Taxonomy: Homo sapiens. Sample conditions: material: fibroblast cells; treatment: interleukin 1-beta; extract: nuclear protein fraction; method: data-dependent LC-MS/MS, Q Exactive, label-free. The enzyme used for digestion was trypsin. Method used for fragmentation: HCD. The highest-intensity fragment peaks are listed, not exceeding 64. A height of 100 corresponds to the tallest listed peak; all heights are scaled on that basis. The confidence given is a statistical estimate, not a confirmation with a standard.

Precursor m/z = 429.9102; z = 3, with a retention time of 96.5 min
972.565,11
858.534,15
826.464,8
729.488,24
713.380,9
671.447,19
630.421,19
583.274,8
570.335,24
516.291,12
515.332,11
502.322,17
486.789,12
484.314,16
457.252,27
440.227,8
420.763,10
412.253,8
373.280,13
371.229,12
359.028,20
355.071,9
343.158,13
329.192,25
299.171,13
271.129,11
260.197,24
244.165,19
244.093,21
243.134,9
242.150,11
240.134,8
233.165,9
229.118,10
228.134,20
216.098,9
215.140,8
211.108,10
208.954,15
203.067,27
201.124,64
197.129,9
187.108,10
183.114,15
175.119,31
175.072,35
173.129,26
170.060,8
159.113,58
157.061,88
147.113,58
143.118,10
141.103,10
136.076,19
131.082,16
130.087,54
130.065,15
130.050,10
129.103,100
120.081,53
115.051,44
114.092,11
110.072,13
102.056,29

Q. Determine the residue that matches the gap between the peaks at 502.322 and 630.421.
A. Taking the difference yields 128.099, in agreement with lysine (K), residue mass 128.095.

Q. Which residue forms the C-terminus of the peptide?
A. Lysine (K).

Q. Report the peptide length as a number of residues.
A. Residue count: 11.

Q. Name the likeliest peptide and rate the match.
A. SDLNEVKELLK 99%

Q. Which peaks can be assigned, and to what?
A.
| m/z | ion |
|---|---|
| 102.06 | E immonium |
| 129.10 | y1-H2O |
| 130.09 | y1-NH3 |
| 147.11 | y1 |
| 175.07 | a2 |
| 203.07 | b2 |
| 260.20 | y2 |
| 343.16 | internal DLN |
| 371.23 | internal KEL |
| 373.28 | y3 |
| 420.76 | y7-H2O++ |
| 484.31 | y4-H2O |
| 486.79 | y8++ |
| 502.32 | y4 |
| 630.42 | y5 |
| 729.49 | y6 |
| 858.53 | y7 |
| 972.57 | y8 |

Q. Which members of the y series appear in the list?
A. y1, y2, y3, y4, y5, y6, y7 and y8.